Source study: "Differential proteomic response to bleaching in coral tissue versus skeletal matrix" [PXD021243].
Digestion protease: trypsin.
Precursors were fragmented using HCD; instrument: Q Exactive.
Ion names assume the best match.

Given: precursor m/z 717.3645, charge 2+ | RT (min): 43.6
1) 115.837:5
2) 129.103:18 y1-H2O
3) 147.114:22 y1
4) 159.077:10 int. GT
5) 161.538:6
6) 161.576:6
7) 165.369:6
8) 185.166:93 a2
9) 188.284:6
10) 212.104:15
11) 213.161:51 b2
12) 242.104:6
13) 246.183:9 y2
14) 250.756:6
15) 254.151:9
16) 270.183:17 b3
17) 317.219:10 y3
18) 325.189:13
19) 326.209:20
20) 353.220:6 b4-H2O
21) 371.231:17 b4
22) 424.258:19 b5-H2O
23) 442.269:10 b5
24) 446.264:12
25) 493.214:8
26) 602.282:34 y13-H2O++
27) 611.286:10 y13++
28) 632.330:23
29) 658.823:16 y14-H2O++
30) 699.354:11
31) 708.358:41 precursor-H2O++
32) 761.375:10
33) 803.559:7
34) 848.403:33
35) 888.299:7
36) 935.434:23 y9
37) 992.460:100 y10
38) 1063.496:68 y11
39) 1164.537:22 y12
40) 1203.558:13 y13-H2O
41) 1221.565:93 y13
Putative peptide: VIGTAGTSEGEN(+0.98)AVK (90%)
PTMs: deamidation on N12 | Elemental formula: C59H100N16O25 | Calculated mass: 1432.7046 Da | Matched intensity: 77% | Bonds covered: 8 of 14 | Order not shown by the fragments: V1-I2, T7-N12